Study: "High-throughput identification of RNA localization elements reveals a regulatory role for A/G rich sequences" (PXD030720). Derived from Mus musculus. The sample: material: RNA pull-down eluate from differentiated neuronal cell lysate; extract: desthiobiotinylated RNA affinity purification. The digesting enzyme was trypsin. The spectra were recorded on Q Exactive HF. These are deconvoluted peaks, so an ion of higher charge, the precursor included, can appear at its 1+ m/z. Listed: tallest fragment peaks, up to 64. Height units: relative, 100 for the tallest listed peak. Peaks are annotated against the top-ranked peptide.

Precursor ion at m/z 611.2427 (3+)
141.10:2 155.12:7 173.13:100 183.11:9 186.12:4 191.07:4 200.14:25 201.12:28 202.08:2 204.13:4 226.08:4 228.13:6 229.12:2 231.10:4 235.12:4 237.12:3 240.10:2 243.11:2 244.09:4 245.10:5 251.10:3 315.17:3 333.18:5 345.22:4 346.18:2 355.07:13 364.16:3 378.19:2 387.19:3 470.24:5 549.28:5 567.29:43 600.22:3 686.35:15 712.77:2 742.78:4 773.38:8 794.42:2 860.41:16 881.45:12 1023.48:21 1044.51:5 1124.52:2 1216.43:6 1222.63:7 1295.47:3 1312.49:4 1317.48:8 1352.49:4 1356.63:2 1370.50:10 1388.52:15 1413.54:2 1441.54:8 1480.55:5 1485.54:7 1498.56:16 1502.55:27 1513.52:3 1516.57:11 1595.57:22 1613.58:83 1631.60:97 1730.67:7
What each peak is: none
Interpretation: no confident match